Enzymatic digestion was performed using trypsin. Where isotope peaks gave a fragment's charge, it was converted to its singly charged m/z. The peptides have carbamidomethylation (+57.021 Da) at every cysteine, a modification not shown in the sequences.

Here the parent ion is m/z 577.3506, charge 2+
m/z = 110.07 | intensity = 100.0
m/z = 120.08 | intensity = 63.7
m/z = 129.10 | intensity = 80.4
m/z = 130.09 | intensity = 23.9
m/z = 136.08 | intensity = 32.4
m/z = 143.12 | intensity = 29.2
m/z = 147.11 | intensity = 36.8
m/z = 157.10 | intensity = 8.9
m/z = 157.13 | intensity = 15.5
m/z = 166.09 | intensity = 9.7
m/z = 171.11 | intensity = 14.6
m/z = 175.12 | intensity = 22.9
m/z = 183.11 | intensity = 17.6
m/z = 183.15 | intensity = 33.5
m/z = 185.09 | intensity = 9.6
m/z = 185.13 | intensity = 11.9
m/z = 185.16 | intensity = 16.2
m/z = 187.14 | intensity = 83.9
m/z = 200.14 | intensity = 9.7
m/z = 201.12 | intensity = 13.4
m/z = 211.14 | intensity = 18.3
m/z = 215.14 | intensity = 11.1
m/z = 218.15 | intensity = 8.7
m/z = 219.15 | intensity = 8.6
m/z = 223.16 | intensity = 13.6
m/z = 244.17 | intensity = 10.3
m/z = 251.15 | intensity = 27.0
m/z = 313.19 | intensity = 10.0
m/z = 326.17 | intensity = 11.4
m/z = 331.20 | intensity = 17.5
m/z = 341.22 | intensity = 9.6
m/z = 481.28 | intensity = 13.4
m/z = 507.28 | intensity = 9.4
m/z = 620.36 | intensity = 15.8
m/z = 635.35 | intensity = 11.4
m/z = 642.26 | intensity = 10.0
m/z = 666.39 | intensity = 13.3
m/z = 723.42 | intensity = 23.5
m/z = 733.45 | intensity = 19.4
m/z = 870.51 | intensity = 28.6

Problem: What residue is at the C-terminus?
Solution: It is lysine (K).

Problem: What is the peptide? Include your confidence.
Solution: GILHLITSTAK
Match confidence: confident

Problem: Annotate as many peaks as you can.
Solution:
147.11  y1
218.15  y2
507.28  y5
620.36  y6
733.45  y7
870.51  y8
171.11  b2
129.10  y1-H2O
130.09  y1-NH3
200.14  y2-H2O
201.12  y2-NH3
143.12  a2
110.07  immonium H

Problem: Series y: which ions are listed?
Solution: y1, y2, y5, y6, y7 and y8.

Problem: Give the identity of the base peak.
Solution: The ion at m/z 110.07 is immonium H, corresponding to the immonium ion of histidine.

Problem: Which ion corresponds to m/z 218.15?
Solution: m/z 218.15 represents y2, namely the last 2 residues (AK), charge 1+.